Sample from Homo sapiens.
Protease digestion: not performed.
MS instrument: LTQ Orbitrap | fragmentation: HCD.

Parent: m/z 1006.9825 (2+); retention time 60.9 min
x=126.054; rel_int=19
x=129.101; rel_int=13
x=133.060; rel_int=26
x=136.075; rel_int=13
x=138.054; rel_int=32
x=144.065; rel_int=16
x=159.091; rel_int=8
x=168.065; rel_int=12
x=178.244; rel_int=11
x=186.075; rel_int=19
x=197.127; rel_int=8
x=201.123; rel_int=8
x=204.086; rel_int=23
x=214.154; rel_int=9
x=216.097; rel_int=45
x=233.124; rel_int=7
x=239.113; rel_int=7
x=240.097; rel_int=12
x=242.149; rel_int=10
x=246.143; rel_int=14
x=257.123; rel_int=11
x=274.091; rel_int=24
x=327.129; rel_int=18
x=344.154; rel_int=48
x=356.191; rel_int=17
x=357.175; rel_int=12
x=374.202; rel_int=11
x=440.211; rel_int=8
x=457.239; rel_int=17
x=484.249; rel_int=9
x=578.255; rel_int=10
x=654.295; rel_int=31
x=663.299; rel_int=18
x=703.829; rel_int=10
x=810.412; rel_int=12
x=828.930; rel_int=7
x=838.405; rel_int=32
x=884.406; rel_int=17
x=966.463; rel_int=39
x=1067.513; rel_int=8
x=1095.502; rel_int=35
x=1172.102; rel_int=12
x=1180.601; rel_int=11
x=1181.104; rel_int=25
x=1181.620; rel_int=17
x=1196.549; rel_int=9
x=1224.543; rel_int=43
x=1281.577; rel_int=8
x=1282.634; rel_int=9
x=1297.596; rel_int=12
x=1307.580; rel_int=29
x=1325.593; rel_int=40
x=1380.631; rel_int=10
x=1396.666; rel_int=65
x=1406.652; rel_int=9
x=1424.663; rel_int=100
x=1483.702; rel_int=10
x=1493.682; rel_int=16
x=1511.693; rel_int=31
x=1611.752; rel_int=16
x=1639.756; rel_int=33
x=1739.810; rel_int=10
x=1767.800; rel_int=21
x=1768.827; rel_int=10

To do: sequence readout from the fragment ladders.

Precursor at m/z 1006.9825 and 2+, hence neutral mass 2011.950 Da.

y series (read from the C-terminus; start 19.018, water plus a proton):
y1 133.060: +114.042 = N
y2 246.143: +113.083 = L/I
y3 374.202: +128.059 = Q
Mass difference, last y ion to MH+: 1638.76 = residues not identified by this step

b ladder as read from the N-terminus, with a proton (1.007) as the base:
b? 578.255: +577.248 = residues not identified by this step
b? 838.405: +260.150 = perhaps F + L/I (order unknown)
b? 966.463: +128.058 = Q
b? 1095.502: +129.039 = E
b? 1224.543: +129.041 = E
b? 1325.593: +101.050 = T
b? 1424.663: +99.070 = V
b? 1511.693: +87.030 = S
b? 1639.756: +128.063 = Q
b? 1767.800: +128.044 = Q
Remainder from the last b ion to MH+ minus water: 227.15 = perhaps A + R, or K + V (order unknown)

Partial sequence: (577.248 Da)(260.150 Da)QEETVSQQLN. Each L may be isoleucine.

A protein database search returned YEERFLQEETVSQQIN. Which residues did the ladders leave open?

- YEER: calculated 577.250, observed 577.248
- FL: calculated 260.152, observed 260.150
Calculated mass 2011.949 Da; observed 2011.950 Da.

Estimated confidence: high, 99%
Annotation: b_11 = 1424.663 | a_11 = 1396.666 | internal-SQQ = 344.154 | internal-SQ = 216.097 | b_9 = 1224.543 | b_10 = 1325.593 | b_7 = 966.463 | b_8 = 1095.502 | b_13 = 1639.756 | b_6 = 838.405 | b_10-H2O 2+ = 654.295 | b_12 = 1511.693 | b_10-H2O = 1307.580 | y_1 = 133.060 | b_14 = 1767.800 | b_10 2+ = 663.299 | internal-SQQI = 457.239 | y_3-H2O = 356.191 | b_14 2+ = 884.406 | a_13 = 1611.752 | b_12-H2O = 1493.682 | y_2 = 246.143 | immonium Y = 136.075 | a_10 = 1297.596 | a_6 = 810.412 | y_3-NH3 = 357.175 | y_3 = 374.202 | internal-QQ = 257.123 | internal-LQ = 242.149 | b_11-H2O 2+ = 703.829 | a_14 = 1739.810 | a_12 = 1483.702 | b_4 = 578.255 | internal-LQ-CO = 214.154 | a_9 = 1196.549 | b_11-H2O = 1406.652 | y_4-H2O = 484.249 | a_8 = 1067.513 | internal-TV = 201.123